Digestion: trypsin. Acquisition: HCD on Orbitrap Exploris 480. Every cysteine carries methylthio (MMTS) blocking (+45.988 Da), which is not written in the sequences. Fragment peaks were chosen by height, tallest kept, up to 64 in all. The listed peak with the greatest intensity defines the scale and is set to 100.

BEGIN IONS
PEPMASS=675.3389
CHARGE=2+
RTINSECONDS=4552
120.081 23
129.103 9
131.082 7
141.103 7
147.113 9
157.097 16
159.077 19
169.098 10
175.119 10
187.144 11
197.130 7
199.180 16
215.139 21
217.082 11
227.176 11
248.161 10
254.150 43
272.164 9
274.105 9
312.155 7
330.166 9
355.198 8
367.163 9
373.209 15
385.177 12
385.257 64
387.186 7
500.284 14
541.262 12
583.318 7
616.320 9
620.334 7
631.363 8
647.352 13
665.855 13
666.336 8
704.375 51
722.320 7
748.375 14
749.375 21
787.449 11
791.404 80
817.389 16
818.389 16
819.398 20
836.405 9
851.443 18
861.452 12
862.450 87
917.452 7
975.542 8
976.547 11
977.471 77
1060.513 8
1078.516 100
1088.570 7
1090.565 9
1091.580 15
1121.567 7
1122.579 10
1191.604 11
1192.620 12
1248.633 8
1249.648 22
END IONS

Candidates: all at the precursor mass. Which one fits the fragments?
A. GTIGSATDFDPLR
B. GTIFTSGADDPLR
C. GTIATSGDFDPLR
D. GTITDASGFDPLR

D, i.e. GTITDASGFDPLR. Looking at matched b and y ions, we get 8 for A, 7 for B, 9 for C and 13 for D.

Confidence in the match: high
Ion assignments: 120.081 imm(F), 131.082 a2, 159.077 b2, 175.119 y1, 187.144 TI-28 internal, 197.130 TI-18 internal, 215.139 TI internal, 217.082 TD internal, 254.150 b3-18, 272.164 b3, 274.105 DAS internal, 312.155 ITD-18 internal, 330.166 ITD internal, 355.198 b4-18, 373.209 b4, 385.257 y3, 500.284 y4, 541.262 b6-18, 647.352 y5, 666.336 precursor-18^2, 704.375 y6, 791.404 y7, 862.450 y8, 977.471 y9, 1060.513 y10-18, 1078.516 y10, 1191.604 y11